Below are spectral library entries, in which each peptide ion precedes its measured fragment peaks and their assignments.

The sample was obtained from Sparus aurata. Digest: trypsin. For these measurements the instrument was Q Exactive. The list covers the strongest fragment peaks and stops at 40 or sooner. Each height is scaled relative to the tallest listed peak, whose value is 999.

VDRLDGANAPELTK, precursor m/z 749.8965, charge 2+
110.07|118 129.10|657 [y1-18] 130.09|371 [y1-17] 136.08|264 147.11|723 [y1] 155.08|82 175.12|133 199.11|155 [internal-PE-28]
215.14|92 [internal-LT] 227.10|518 [internal-PE] 230.15|213 [y2-18] 244.16|549 245.13|98 248.16|825 [y2] 258.16|146 340.18|170 [internal-PEL]
361.24|357 [y3] 371.20|97 [b3] 421.21|158 [b8^2] 441.23|95 [internal-PELT] 456.73|186 [b9^2] 569.78|102 [b11^2] 587.34|429 [y5] 599.31|530 [b5]
642.85|363 [y12^2] 658.38|99 [y6] 676.84|132 [b13^2] 727.37|119 [b7] 740.89|289 [p-18^2] 841.41|385 [b8] 884.45|436 [a9] 900.47|176 [y9]
912.45|892 [b9] 1062.59|82 1110.55|147 [a11] 1138.54|999 [b11] 1211.51|93 1223.63|138 [a12] 1251.63|367 [b12] 1352.67|185 [b13]
Certainty: 0.99

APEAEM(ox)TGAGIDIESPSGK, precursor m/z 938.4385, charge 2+
129.10|440 [y1-18] 141.10|323 [a2] 144.33|179 144.33|237 147.11|368 [y1] 169.10|309 [b2] 196.46|281 204.13|315 [y2]
215.14|166 227.10|243 [internal-PE] 282.90|250 298.14|565 [b3] 369.17|174 [b4] 388.22|999 [y4] 442.03|271 475.25|846 [y5]
498.22|253 [b5] 512.74|175 604.29|426 [y6] 645.25|181 [b6] 717.37|315 [y7] 747.22|169 785.84|257 803.32|199 [b8]
829.90|176 832.40|377 [y8] 893.91|167 [y18-18^2] 902.92|161 [y18^2] 906.93|245 920.42|177 929.43|281 [p-18^2] 1002.50|454 [y10]
1035.50|178 1073.53|167 [y11] 1074.54|175 [y11+i] 1130.56|375 [y12] 1231.61|376 [y13] 1443.70|171 1508.70|201 1768.15|225
Certainty: 0.99